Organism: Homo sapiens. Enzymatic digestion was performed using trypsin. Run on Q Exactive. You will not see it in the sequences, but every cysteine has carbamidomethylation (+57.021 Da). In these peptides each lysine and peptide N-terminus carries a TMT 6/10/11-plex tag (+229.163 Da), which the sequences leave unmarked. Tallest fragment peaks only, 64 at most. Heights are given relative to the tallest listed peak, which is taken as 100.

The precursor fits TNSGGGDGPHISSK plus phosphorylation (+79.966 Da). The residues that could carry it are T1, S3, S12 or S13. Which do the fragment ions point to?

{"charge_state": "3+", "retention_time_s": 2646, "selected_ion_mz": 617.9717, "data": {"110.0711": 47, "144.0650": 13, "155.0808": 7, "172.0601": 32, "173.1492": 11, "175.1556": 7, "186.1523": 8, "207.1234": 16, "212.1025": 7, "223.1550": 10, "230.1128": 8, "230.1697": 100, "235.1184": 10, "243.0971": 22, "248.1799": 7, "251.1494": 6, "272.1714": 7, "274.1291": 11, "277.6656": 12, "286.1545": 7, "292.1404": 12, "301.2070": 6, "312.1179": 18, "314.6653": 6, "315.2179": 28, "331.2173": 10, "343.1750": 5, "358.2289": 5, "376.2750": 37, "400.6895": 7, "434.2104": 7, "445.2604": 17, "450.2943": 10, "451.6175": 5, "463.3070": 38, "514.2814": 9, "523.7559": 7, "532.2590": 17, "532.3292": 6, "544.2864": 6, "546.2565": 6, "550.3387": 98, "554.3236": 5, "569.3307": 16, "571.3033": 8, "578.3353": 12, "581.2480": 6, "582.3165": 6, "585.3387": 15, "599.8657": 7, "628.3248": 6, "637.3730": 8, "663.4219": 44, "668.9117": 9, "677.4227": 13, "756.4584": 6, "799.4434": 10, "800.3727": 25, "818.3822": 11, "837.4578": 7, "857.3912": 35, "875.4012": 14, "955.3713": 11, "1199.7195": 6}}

Modification at S3 explains b(1) at 331.2173 and b(2) at 445.2604; modification at T1 does not. With the modification on S3 there is a fit to y(3) at 550.3387, y(4) at 663.4219 and b(8) at 955.3713; with it on S12 there is not. Checked against y(2) at 463.3070, y(3) at 550.3387 and y(4) at 663.4219: S3 fits, no fit for S13. TNS(+79.97)GGGDGPHISSK, with S3 as the site.

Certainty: confident
Peaks accounted for: cleaved tag 230.1697; y(3) 550.3387; H immonium 110.0711; y(4) 663.4219; y(2) 463.3070; y(1) 376.2750; b(8)-H3PO4 857.3912; b(7)-H3PO4 800.3727; b(2) 445.2604; PH-CO internal 207.1234; GPH internal 292.1404; b(8) 955.3713; y(2)-H2O++ 223.1550; b(1) 331.2173; PH internal 235.1184; b(3)-H3PO4 514.2814; b(4)-H3PO4 571.3033; GP internal 155.0808; HI internal 251.1494; y(3)-H2O 532.3292; b(10)-H3PO4++ 546.2565; b(5)-H3PO4 628.3248